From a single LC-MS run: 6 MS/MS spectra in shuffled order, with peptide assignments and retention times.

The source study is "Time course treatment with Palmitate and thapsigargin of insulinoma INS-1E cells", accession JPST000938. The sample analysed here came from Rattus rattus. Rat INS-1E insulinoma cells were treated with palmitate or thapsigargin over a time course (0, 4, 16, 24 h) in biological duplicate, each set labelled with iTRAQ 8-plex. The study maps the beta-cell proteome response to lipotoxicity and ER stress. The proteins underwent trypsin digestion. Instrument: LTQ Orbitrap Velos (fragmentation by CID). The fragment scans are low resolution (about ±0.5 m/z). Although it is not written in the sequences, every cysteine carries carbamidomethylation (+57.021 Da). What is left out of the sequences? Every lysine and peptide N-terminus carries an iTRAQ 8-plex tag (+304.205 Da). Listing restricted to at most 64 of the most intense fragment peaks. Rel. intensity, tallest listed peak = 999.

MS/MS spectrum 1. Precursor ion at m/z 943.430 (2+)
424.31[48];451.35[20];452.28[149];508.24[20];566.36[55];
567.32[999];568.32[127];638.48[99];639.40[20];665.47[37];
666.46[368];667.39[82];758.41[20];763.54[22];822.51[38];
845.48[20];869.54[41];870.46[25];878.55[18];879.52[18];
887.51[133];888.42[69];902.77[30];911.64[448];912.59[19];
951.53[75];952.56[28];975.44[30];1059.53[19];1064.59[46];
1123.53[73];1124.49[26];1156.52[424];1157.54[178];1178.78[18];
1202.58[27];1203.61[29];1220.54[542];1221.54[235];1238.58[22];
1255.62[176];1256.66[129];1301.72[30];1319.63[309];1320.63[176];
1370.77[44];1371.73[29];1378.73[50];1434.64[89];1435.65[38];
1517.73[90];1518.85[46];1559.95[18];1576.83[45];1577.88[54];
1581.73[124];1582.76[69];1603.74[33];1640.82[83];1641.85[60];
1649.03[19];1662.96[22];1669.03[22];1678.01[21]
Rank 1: FDVPGDENAEM[Oxidation]DAR
Confidence: confident
Alternatives: none close
Peak assignments:
567.32	b2
1220.54	y11
666.46	b3
1319.63	y12
1221.54	y11 13C
1320.63	y12 13C
452.28	b1
568.32	b2 13C
638.48	a3
1434.64	y13
1640.82	b12
667.39	b3 13C
951.53	y8
1123.53	y10
1641.85	b12 13C
1378.73	b10
424.31	a1
1064.59	b7
822.51	y7
1435.65	y13 13C
1301.72	y12-H2O
1203.61	y11-NH3
952.56	y8 13C
1202.58	y11-H2O
1124.49	y10 13C
763.54	b4
508.24	y4
Elution time: 34.8 minutes

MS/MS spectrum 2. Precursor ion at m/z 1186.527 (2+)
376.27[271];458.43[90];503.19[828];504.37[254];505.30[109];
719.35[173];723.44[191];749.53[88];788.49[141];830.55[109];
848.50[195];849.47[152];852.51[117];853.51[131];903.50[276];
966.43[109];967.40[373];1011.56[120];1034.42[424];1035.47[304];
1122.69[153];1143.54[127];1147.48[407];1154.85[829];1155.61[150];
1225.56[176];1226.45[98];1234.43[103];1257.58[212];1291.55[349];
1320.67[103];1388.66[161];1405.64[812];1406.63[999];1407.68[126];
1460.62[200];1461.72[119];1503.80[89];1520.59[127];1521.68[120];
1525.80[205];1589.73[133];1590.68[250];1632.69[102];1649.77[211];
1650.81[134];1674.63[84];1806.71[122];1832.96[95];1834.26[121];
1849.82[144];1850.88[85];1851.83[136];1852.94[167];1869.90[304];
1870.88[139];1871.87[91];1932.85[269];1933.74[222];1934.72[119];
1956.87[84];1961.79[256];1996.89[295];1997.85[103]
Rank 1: AM[Oxidation]AEEDNGSIGEETDSSPGR
Confidence: confident
Alternatives: none close
Peak assignments:
503.19	y5
1405.64	y14
1034.42	y10
1147.48	y11
967.40	b6
1291.55	y13
1035.47	y10 13C
1869.90	b15
1996.89	y19
376.27	b1
504.37	y5 13C
1649.77	y16
848.50	y8
723.44	b4
1225.56	b9
719.35	y7
1852.94	b15-H2O 13C
1388.66	y14-NH3
1849.82	y18
1870.88	b15 13C
1851.83	b15-H2O
1650.81	y16 13C
1520.59	y15
1521.68	y15 13C
852.51	b5
1234.43	y12
1320.67	b10-H2O
1997.85	y19 13C
1632.69	y16-NH3
1226.45	b9 13C
1850.88	y18 13C
1956.87	b16
Elution time: 16.7 minutes

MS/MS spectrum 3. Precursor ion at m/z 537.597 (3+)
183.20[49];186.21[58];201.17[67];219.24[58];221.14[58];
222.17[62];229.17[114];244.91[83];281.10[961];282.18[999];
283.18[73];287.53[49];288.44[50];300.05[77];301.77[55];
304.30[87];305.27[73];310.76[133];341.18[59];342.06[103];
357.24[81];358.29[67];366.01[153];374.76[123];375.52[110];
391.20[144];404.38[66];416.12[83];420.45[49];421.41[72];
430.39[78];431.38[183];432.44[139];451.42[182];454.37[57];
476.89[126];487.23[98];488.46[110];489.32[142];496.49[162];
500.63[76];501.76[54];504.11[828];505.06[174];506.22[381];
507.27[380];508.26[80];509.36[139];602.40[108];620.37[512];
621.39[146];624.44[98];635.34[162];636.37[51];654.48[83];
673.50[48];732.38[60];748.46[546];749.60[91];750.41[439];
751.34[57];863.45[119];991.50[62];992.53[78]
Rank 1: DSIQLDEDSER
Confidence: confident
Alternatives: none close
Peak assignments:
748.46	b4
620.37	b3
750.41	y6
506.22	y4
431.38	b5++
496.49	y8++
635.34	y5
621.39	b3 13C
391.20	y3
310.76	b3++
374.76	b4++
863.45	y7
602.40	b3-H2O
487.23	y8-H2O++
749.60	b4 13C
304.30	y2
654.48	b9++
991.50	y8
751.34	y6 13C
636.37	y5 13C
Elution time: 26.7 minutes

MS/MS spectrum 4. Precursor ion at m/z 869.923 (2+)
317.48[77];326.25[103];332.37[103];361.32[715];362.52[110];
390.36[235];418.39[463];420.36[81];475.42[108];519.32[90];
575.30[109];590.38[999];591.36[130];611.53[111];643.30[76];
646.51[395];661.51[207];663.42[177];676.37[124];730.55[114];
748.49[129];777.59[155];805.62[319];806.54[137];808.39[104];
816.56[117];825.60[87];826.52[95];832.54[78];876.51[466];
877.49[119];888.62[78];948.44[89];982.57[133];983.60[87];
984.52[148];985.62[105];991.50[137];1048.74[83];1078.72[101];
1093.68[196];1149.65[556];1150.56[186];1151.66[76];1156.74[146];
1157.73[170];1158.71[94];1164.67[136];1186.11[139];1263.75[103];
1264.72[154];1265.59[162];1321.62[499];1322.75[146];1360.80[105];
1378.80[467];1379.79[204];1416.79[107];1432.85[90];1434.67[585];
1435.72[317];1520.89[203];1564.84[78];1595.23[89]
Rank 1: LGDASDTEAVDGER
Confidence: confident
Alternatives: none close
Peak assignments:
590.38	b3
361.32	y3
1149.65	y11
1321.62	y13
1378.80	b11
876.51	y8
418.39	b1
646.51	y6
390.36	a1
661.51	b4
1379.79	b11 13C
1093.68	b8
1150.56	y11 13C
1264.72	y12
1322.75	y13 13C
991.50	y9
1164.67	b9
591.36	b3 13C
748.49	b5
877.49	y8 13C
730.55	b5-H2O
362.52	y3 13C
575.30	y5
475.42	b2
1360.80	b11-H2O
1263.75	b10
1078.72	y10
1564.84	b13
643.30	b4-H2O
Elution time: 29.5 minutes

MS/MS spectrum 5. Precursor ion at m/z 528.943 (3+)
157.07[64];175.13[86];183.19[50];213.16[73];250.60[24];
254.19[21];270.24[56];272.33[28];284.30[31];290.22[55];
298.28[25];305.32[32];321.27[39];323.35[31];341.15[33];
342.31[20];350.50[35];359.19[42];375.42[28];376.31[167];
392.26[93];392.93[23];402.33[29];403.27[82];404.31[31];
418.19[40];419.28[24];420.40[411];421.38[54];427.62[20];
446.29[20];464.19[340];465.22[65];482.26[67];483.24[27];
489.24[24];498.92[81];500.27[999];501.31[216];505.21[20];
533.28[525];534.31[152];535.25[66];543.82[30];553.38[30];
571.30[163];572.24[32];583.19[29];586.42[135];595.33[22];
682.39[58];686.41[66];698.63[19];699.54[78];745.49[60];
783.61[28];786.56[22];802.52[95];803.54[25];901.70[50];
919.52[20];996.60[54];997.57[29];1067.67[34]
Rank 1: DLPDGPDAPIDR
Confidence: confident
Alternatives: none close
Peak assignments:
500.27	y4
533.28	b2
420.40	b1
501.31	y4 13C
571.30	y5
534.31	b2 13C
802.52	b5
392.26	a1 or y7++
175.13	y1
403.27	y3
498.92	b7-H2O++
686.41	y6
745.49	b4
290.22	y2
421.38	b1 13C
572.24	y5 13C
404.31	y3 13C
553.38	y5-H2O
803.54	b5 13C
Elution time: 34.5 minutes

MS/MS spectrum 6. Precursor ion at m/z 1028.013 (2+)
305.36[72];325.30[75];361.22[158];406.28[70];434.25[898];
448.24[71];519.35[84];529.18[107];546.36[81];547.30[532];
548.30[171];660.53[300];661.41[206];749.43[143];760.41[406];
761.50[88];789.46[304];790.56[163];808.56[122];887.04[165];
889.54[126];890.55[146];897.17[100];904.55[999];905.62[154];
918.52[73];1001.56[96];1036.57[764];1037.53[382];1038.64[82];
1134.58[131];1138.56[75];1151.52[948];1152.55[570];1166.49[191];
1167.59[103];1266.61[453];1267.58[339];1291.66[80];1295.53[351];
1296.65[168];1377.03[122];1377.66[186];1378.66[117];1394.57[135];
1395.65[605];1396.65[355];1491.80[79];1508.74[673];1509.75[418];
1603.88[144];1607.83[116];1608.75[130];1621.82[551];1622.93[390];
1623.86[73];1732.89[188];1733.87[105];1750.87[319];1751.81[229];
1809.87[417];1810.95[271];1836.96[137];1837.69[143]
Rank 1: ELLEDDFEVNVSDAR
Confidence: confident
Alternatives: none close
Peak assignments:
904.55	b5
1151.52	y10
434.25	b1
1036.57	y9
1508.74	y13
1395.65	y12
1152.55	y10 13C
1621.82	y14
547.30	y5 or b2
1266.61	y11
1509.75	y13 13C
1809.87	b13
760.41	y7
1622.93	y14 13C
1037.53	y9 13C
1396.65	y12 13C
1295.53	b8
1267.58	y11 13C
789.46	b4
660.53	b3
1810.95	b13 13C
1166.49	b7
1377.66	y12-H2O or b9-NH3
1296.65	b8 13C
790.56	b4 13C
361.22	y3
905.62	b5 13C
1394.57	b9
1134.58	y10-NH3
1608.75	b11 13C
889.54	y8
1607.83	b11
1167.59	b7 13C
1001.56	b6-H2O
519.35	a2
1138.56	a7
448.24	y4
406.28	a1
Elution time: 45.6 minutes